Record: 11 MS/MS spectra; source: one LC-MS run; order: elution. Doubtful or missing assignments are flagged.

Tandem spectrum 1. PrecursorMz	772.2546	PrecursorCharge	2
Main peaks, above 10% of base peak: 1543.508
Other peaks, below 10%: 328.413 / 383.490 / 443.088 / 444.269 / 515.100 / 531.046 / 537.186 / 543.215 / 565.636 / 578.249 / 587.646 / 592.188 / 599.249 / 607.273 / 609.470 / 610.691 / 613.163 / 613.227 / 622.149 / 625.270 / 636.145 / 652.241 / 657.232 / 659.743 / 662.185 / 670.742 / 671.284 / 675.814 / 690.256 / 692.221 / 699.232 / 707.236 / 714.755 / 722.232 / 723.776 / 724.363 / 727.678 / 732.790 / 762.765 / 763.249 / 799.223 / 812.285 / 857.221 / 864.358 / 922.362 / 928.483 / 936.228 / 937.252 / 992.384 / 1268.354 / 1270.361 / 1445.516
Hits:
* DDSHS(+79.97)AEDSEDEK - 0.45
* DDS(+79.97)HSAEDSEDEK - 0.45
Taxon: Homo sapiens
Fragment assignments (first sequence):
b5	622.149
y11²⁺	657.232
p-H2O²⁺	763.249
y8	922.362
b8	937.252
b11	1268.354
p	1543.508

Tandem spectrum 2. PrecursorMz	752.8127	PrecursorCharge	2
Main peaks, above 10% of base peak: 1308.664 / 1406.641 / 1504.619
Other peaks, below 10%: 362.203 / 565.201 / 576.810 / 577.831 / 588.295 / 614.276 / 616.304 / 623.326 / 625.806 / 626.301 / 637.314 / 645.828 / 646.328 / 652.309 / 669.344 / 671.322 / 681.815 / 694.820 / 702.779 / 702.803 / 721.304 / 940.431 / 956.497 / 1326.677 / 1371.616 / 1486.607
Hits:
* SS(+79.97)PVNRPS(+79.97)SATNK - 0.35
* SS(+79.97)PVNRPSS(+79.97)ATNK - 0.35
* S(+79.97)SPVNRPS(+79.97)SATNK - 0.05
* S(+79.97)SPVNRPSS(+79.97)ATNK - 0.05
Taxon: Homo sapiens
Fragment assignments (first sequence):
y3	362.203
b5	565.201
y11-H3PO4²⁺	576.810
b6-H3PO4	623.326
y11²⁺	625.806
b6	721.304
y8	940.431
y9-H3PO4	956.497
p	1504.619

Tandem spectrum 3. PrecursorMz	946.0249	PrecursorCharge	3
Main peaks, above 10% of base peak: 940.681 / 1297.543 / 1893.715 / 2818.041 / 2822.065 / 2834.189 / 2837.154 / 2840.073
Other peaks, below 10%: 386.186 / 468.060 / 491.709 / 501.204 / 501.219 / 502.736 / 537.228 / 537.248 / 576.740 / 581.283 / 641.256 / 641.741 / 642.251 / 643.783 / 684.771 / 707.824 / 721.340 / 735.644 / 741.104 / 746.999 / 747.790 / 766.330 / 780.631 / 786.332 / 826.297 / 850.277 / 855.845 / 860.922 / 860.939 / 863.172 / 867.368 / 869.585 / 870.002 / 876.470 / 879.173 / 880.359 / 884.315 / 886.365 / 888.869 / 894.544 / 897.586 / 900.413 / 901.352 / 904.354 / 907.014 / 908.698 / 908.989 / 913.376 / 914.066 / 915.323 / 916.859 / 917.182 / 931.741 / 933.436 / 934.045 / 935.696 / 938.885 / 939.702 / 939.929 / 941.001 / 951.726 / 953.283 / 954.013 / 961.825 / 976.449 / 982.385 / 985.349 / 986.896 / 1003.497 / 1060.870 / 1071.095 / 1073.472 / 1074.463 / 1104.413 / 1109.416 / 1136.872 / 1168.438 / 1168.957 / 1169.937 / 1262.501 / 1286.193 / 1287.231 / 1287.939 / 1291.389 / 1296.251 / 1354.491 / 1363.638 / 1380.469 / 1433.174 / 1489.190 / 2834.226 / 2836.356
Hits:
* NDRDQHTDSTQSANS(+79.97)S(+79.97)PDEDTEVK - 0.50
* NDRDQHTDSTQSANS(+79.97)SPDEDT(+79.97)EVK - 0.15
* NDRDQHTDSTQSANSS(+79.97)PDEDT(+79.97)EVK - 0.15
Fragment assignments (first sequence):
b8²⁺	491.709
b4	501.204
y9-H3PO4²⁺	501.219
b10-H2O²⁺	576.740
b11-NH3²⁺	641.256
y11-H3PO4²⁺	641.741
b12-NH3²⁺	684.771
b6	766.330
b7	867.368
y15²⁺	884.315
p-H3PO4³⁺	913.376
b8	982.385
y17²⁺	985.349
y18-H3PO4²⁺	986.896
y19²⁺	1104.413
y20²⁺	1168.438
y11	1380.469

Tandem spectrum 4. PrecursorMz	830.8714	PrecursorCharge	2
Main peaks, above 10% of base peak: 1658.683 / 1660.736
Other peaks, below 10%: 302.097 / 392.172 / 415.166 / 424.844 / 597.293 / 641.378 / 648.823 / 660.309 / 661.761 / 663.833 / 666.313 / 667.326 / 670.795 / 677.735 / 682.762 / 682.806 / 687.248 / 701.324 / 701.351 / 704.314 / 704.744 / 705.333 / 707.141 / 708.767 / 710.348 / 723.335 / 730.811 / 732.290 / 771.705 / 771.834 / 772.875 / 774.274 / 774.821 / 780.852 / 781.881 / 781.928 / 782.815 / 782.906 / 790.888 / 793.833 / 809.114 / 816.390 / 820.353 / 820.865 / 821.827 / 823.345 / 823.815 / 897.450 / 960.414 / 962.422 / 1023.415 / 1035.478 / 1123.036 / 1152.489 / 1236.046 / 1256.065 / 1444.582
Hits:
* VVSHSSS(+79.97)PVGGPEGER - 0.70
* VVSHS(+79.97)SSPVGGPEGER - 0.05
* VVSHSS(+79.97)SPVGGPEGER - 0.05
Taxon: Homo sapiens
Fragment assignments (first sequence):
b6	597.293
b7-H3PO4	666.313
y14-H3PO4²⁺	682.806
y7	701.324
p-H3PO4²⁺	781.881
y9	897.450
b9	960.414
y14-H2O	1444.582
p	1660.736

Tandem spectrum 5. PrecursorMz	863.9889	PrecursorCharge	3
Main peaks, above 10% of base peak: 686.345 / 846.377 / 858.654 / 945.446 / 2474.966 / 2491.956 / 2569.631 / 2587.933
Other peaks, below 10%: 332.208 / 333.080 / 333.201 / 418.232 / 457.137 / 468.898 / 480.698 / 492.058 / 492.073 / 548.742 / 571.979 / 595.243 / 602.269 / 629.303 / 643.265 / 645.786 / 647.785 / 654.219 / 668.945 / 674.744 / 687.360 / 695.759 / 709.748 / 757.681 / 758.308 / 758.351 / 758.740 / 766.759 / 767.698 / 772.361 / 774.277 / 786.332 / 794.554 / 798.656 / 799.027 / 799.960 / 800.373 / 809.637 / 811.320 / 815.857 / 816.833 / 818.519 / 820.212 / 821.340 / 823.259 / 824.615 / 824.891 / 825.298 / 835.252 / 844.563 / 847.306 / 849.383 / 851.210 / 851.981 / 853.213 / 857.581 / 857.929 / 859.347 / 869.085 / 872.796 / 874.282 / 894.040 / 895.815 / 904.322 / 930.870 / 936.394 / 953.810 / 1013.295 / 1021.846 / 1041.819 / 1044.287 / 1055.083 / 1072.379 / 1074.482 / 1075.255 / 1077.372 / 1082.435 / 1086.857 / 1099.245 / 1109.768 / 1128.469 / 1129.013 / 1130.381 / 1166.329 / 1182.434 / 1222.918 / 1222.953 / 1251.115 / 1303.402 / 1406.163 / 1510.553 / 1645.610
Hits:
* HT(+79.97)PNTSDNEGS(+79.97)DTEVC(+57.02)GPNSPSK - 0.25
* HT(+79.97)PNTS(+79.97)DNEGSDTEVC(+57.02)GPNSPSK - 0.20
* HTPNTS(+79.97)DNEGS(+79.97)DTEVC(+57.02)GPNSPSK - 0.15
* HT(+79.97)PNT(+79.97)SDNEGSDTEVC(+57.02)GPNSPSK - 0.10
Fragment assignments (first sequence):
y4	418.232
y12²⁺	645.786
y7	686.345
b13-H3PO4²⁺	709.748
b13²⁺	758.740
b14-H3PO4²⁺	774.277
b14²⁺	823.259
y8	846.377
b15²⁺	872.796
y9	945.446
y10	1074.482
b19²⁺	1086.857
b20²⁺	1130.381

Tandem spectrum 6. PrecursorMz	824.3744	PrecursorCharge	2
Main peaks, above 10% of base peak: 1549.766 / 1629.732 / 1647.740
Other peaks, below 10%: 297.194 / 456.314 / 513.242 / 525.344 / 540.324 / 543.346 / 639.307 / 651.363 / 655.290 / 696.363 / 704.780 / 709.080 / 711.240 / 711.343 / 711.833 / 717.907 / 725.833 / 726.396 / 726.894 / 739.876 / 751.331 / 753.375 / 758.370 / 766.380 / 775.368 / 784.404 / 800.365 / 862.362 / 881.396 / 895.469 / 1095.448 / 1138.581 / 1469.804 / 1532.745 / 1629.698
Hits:
* SFSLASSSNS(+79.97)PISQR - 0.35
* SFSLASSSNSPIS(+79.97)QR - 0.10
* SFSLAS(+79.97)SSNSPISQR - 0.05
Fragment assignments (first sequence):
y12-NH3²⁺	655.290
b9	881.396
p	1647.740

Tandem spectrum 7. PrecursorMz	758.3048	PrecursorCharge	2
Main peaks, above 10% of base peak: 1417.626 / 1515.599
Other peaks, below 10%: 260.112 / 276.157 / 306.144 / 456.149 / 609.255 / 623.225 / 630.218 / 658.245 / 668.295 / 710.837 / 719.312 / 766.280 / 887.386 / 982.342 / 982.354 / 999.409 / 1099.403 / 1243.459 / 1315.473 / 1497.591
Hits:
* SLAFDSEHS(+79.97)ADEK - 0.90
Calculated monoisotopic mass: 1514.5926 Da
Taxon: Homo sapiens
Fragment assignments:
y2	276.157
y11-H3PO4²⁺	609.255
y11²⁺	658.245
y6-H3PO4	668.295
y6	766.280
b8	887.386
y8	982.354
y9-H3PO4	999.409
y11	1315.473
p	1515.599

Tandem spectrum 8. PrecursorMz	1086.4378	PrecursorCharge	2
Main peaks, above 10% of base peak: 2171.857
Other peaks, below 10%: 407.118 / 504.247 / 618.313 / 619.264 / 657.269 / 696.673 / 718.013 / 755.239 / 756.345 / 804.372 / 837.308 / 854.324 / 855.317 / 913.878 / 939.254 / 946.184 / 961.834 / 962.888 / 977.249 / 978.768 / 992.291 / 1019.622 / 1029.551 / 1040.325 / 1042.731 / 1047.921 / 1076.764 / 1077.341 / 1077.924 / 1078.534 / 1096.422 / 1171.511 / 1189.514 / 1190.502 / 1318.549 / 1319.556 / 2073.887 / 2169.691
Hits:
* TEDES(+79.97)LVENNDNIDEEAR - 0.80
* T(+79.97)EDESLVENNDNIDEEAR - 0.10
Taxon: Homo sapiens
Fragment assignments (first sequence):
y4	504.247
y5	619.264
b6-H3PO4	657.269
b6	755.239
b7-H3PO4	756.345
b7	854.324
y15²⁺	913.878
y16-NH3²⁺	962.888
p-NH3²⁺	1077.924
y10-H2O	1171.511
y10	1189.514
y11	1318.549
y11 M+1	1319.556
p	2171.857

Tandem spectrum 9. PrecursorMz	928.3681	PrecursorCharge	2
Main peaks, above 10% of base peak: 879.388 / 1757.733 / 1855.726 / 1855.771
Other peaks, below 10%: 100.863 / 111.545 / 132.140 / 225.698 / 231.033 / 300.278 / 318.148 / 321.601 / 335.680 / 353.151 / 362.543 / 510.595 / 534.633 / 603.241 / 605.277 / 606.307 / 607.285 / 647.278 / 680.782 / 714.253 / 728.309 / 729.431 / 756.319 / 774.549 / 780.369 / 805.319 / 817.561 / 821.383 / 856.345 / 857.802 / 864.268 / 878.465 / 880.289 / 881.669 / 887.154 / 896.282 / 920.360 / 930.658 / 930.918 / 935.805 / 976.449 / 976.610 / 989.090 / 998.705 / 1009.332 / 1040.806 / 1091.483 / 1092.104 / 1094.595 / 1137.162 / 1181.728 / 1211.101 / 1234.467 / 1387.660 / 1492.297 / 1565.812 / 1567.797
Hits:
* T(+79.97)FSFSDDENKPPS(+79.97)PK - 0.80
* TFS(+79.97)FSDDENKPPS(+79.97)PK - 0.10
Taxon: Homo sapiens
Fragment assignments (first sequence):
b3-H3PO4	318.148
y5	605.277
y11²⁺	647.278
p-H3PO4²⁺	879.388
b7	880.289
y8	976.449
b8	1009.332
y9	1091.483

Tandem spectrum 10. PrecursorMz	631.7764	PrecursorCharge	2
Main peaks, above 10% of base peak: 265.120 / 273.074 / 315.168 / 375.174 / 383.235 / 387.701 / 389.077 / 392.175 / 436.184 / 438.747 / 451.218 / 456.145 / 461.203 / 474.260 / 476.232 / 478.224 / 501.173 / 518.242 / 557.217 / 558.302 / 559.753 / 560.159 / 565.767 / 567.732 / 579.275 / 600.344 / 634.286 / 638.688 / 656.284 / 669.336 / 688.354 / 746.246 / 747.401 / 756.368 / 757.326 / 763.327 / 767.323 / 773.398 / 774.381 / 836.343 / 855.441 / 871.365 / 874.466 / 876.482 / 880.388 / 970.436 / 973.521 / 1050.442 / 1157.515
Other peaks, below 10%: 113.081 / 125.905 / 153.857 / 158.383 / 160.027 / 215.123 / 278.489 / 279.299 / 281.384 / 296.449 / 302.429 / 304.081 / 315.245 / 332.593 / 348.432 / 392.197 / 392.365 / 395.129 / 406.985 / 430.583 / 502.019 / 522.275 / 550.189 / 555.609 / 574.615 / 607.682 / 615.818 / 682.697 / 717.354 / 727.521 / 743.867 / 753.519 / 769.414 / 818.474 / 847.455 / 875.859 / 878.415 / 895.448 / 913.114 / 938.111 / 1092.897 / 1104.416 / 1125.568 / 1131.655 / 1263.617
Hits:
* EYVSQVS(+79.97)WGK - 0.90
Calculated monoisotopic mass: 1261.5380 Da
Taxon: Homo sapiens
Fragment assignments:
a2	265.120
b3	392.175
internal QVS(+79.97)	395.129
y7²⁺	436.184
b4-H2O	461.203
internal YVSQ	478.224
y4	557.217
y5-H3PO4	558.302
y5	656.284
y6-NH3	767.323
y7-H3PO4	773.398
y7	871.365
y8	970.436

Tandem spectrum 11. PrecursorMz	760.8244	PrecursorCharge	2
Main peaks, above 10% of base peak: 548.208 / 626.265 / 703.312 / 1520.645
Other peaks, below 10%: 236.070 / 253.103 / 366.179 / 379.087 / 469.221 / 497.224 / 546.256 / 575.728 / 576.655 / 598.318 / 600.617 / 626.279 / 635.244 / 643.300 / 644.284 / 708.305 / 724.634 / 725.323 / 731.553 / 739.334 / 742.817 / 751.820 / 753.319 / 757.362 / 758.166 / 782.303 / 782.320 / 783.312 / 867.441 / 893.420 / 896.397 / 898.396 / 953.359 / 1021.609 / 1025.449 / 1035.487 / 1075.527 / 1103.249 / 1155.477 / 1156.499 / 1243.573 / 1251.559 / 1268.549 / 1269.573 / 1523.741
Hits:
* DHIMEIFSTY(+79.97)GK - 0.90
Calculated monoisotopic mass: 1519.6418 Da
Taxon: Homo sapiens
Fragment assignments:
b3	366.179
a4	469.221
b4	497.224
y4	548.208
b5	626.265
y10-NH3²⁺	626.279
y5	635.244
y11²⁺	703.312
b6	739.334
p-H2O²⁺	751.820
y6	782.320
y9	1155.477
y10-NH3	1251.559
y10	1268.549
p	1520.645

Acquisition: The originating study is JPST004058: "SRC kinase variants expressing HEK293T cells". The sample analysed here came from Homo sapiens. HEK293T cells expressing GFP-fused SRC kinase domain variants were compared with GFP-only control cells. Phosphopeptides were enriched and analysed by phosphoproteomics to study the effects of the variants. The sample was digested using trypsin.